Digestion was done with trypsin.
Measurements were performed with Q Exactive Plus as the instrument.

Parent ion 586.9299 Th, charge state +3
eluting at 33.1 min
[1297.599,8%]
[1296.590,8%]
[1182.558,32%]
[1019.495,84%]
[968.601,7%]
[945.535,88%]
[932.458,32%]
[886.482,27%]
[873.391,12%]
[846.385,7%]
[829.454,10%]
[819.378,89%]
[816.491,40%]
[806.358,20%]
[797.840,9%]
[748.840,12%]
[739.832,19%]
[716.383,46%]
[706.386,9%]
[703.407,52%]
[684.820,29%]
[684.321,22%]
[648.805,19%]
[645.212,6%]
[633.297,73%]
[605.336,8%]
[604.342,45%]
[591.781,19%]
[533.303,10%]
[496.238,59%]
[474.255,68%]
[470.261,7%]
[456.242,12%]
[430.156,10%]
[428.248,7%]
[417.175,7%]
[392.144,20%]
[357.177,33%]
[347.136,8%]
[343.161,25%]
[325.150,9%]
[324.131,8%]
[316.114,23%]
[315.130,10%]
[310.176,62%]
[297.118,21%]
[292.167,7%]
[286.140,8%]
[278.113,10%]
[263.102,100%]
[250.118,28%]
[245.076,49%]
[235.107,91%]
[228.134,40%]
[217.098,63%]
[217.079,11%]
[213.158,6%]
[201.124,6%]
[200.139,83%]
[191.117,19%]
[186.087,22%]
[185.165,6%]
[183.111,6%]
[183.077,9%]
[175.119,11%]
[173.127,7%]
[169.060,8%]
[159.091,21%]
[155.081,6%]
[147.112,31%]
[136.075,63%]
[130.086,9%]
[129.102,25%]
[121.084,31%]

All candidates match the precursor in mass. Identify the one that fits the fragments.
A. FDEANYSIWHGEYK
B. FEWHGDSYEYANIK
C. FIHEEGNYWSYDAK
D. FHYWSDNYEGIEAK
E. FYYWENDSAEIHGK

(A)

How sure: very strong
Matched peaks: y1 at 147.112; y2 at 310.176; y4 at 496.238; y5 at 633.297; y6 at 819.378; y7 at 932.458; y8 at 1019.495; y9 at 1182.558; y9^2 at 591.781; y10 at 1296.590; y10^2 at 648.805; y11^2 at 684.321; y12^2 at 748.840; y13^2 at 806.358; b2 at 263.102; b3 at 392.144; y1-H2O at 129.102; y1-NH3 at 130.086; y2-H2O at 292.167; y12-H2O^2 at 739.832; b13-H2O^2 at 797.840; a2 at 235.107; int(SI-CO) at 173.127; int(SI-H2O) at 183.111; int(AN) at 186.087; int(SI) at 201.124; int(DE-CO) at 217.079; int(DE) at 245.076; int(NY-CO) at 250.118; int(NY) at 278.113; int(EAN-H2O) at 297.118; int(EAN) at 315.130; int(DEA) at 316.114; int(HGE) at 324.131; int(DEAN) at 430.156; imm(Y) at 136.075; imm(W) at 159.091; y11^2 13C at 684.820; y10 13C at 1297.599